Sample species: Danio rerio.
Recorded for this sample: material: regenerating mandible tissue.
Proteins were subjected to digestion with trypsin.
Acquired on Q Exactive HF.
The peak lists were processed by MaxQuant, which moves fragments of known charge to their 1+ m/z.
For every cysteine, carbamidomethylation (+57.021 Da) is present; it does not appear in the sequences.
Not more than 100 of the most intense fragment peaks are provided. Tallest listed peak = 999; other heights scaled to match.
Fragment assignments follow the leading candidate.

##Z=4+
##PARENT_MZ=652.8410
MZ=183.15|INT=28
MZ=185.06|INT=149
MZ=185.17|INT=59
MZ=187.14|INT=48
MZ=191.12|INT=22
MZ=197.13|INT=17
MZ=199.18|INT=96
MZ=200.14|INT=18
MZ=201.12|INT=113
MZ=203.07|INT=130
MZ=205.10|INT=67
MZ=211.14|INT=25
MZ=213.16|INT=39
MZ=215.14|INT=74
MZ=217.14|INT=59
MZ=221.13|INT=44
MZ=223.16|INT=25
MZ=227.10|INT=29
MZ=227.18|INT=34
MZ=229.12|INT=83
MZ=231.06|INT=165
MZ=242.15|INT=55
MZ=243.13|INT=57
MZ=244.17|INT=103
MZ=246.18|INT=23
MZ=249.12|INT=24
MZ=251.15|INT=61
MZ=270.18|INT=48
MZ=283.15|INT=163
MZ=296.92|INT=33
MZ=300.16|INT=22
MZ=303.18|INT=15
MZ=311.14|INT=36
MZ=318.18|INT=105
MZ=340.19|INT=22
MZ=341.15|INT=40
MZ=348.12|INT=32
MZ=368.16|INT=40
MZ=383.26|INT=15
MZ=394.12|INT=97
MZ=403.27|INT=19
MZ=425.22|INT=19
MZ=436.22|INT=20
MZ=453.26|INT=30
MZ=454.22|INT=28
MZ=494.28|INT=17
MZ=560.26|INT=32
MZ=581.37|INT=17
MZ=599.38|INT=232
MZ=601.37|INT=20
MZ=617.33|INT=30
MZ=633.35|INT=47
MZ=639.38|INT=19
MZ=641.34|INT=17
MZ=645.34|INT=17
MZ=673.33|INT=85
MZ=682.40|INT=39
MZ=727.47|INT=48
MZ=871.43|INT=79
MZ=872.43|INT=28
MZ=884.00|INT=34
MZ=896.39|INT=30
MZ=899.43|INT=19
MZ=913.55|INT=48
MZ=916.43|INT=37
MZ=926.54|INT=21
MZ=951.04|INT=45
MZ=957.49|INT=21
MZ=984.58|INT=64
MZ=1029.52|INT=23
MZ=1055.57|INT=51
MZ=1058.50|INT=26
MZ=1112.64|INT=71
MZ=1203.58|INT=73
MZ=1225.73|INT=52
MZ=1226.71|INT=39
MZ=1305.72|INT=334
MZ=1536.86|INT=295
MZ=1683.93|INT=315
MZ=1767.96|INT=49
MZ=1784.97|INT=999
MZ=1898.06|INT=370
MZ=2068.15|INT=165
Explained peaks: 187.14 is y3++, 197.13 is internal IT-H2O, 199.18 is internal LI-CO, 203.07 is a2, 205.10 is internal FG, 215.14 is internal IT, 221.13 is internal TF-CO, 223.16 is internal HI-CO, 227.10 is internal PE, 227.18 is internal LI, 231.06 is b2, 242.15 is internal IQ, 243.13 is internal EL, 249.12 is internal TF, 251.15 is internal HI, 283.15 is internal YF-CO, 311.14 is internal YF, 318.18 is internal FGL, 340.19 is internal PEL, 368.16 is internal YFG, 394.12 is b3, 425.22 is internal SSHI, 599.38 is y5, 633.35 is y16+++, 727.47 is y6, 913.55 is y7, 984.58 is y8, 1112.64 is y9, 1225.73 is y10, 1536.86 is y13, 1683.93 is y14, 1767.96 is y15-NH3, 1784.97 is y15, 1898.06 is y16, 2068.15 is y18
Possible peptides:
1) DDYFGLITFSSHIQAWKPELLK, very high
Formula: C124H182N28O34 | Mass error: -0.9 ppm | Share of listed intensity explained: 66% | Cleavages seen: 14 of 21 | Neutral mass: 2607.335 Da | Order not fixed by the main ion series: G5-L6, S10-H12, P18-E19, L20-K22